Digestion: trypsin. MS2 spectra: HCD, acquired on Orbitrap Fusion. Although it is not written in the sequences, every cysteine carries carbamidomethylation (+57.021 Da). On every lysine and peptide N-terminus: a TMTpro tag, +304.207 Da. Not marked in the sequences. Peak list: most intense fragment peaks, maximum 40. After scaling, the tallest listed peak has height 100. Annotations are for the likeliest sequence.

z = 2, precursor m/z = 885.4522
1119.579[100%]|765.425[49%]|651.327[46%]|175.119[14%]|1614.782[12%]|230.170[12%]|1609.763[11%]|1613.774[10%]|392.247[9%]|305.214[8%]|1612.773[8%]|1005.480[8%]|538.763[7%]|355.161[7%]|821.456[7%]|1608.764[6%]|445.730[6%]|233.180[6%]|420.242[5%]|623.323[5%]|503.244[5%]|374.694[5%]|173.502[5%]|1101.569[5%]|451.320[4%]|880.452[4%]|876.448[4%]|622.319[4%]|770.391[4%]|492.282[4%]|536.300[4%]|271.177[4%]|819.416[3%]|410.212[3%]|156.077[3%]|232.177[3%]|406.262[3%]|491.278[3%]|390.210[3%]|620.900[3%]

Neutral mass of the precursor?
Neutral mass: 1768.890 Da; formula: (m/z − 1.00728) × 2.

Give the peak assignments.
175.119 (y1 +R), 765.425 (y7), 880.452 (y8 +D), 1119.579 (y11 +PAA), 392.247 (b1 +S), 536.300 (b3 +GS), 651.327 (b4 +D), 819.416 (b6 +PA), 1005.480 (b8 +AD), 271.177 (y2-NH3), 1101.569 (y11-H2O), 876.448 (prec-H2O++), 355.161 (DPAA internal), 305.214 (whole tag)

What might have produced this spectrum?
SGSDPAADAATSFLR
Match probability: 99%

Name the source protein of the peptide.
Ankyrin 1 (Ank1, A0A8I6GAS7), residues 8 to 22.

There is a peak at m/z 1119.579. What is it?
The ion y11 accounts for m/z 1119.579: the last 11 residues (PAADAATSFLR), charge 1+.

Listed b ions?
b1, b3, b4, b6 and b8.

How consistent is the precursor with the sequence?
Taking 885.4531 as the calculated m/z, the error equals -1.0 ppm.